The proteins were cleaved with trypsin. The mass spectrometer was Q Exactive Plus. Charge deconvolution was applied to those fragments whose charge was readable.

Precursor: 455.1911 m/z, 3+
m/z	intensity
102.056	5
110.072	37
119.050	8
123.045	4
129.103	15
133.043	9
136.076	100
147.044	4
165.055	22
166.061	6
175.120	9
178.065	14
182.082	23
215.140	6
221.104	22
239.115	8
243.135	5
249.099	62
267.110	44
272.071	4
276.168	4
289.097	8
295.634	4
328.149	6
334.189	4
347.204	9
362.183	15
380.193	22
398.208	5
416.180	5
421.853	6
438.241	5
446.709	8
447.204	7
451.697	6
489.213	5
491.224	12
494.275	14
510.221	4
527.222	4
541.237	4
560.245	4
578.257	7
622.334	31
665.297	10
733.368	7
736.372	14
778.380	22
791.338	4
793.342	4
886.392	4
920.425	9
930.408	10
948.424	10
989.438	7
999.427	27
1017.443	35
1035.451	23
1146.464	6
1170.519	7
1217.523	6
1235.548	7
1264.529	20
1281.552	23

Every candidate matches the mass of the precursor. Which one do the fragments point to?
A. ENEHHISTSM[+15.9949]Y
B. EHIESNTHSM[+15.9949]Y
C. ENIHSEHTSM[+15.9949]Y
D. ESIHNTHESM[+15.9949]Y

Answer: B
A count of matched b and y ions gives 3 for A, 5 for B, 3 for C and 3 for D.

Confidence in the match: secure
Matched peaks:
* 102.056 = a1
* 110.072 = imm. H
* 136.076 = imm. Y
* 182.082 = y1
* 215.140 = int. IE-CO
* 239.115 = a2
* 243.135 = int. IE
* 249.099 = b2-H2O
* 267.110 = b2
* 362.183 = b3-H2O
* 380.193 = b3
* 489.213 = y4-CH4SO
* 491.224 = b4-H2O
* 578.257 = b5-H2O
* 791.338 = y7-CH4SO
* 793.342 = b7-H2O
* 920.425 = a8
* 930.408 = b8-H2O
* 948.424 = b8
* 1017.443 = b9-H2O
* 1035.451 = b9
* 1170.519 = y10-CH4SO